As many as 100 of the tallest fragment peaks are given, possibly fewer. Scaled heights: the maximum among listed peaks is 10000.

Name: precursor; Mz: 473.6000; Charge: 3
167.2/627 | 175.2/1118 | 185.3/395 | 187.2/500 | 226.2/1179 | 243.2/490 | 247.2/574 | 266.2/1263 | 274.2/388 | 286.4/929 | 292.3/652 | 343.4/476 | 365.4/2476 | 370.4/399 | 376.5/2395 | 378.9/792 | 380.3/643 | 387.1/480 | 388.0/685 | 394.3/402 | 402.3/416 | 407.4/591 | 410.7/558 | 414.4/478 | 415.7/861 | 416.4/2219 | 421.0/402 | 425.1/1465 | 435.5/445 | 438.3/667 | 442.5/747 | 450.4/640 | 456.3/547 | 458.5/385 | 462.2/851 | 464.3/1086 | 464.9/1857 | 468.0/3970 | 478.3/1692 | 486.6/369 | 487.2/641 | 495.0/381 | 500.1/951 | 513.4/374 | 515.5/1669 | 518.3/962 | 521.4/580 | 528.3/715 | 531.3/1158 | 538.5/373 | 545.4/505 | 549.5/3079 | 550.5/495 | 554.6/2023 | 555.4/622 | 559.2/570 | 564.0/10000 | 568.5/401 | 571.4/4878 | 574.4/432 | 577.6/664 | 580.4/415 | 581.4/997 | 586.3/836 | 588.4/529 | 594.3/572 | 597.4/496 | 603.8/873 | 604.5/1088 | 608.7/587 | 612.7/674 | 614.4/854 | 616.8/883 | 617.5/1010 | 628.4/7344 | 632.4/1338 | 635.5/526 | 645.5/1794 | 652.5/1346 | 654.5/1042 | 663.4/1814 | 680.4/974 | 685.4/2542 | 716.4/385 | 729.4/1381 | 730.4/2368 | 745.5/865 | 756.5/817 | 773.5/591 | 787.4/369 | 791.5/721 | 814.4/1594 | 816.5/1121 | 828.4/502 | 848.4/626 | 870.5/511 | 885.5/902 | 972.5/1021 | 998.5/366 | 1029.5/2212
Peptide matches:
- H(+57.02)AVLANKGPVAER: 0.55
- (+57.02)-HAVLANKGPVAER: 0.35
Localization is not certain.
Measured neutral mass: 1417.778 Da
Peak identities (first sequence): a1 = 167.2, y1 = 175.2, b2 = 266.2, y5^2 = 286.4, b8^2 = 425.1, y4-H2O = 456.3, p-H2O^3 = 468.0, b4 = 478.3, b5-H2O = 531.3, b5 = 549.5, b5+i = 550.5, y5 = 571.4, y11^2 = 577.6, y6 = 628.4, b6 = 663.4, y7 = 756.5, b7-H2O = 773.5, b7 = 791.5, b8 = 848.4, y8 = 870.5

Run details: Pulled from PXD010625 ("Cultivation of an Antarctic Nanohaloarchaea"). Proteolysis was carried out with trypsin. Spectra from Orbitrap Fusion Lumos. Low-resolution MS/MS; allow 0.5 m/z on fragment masses.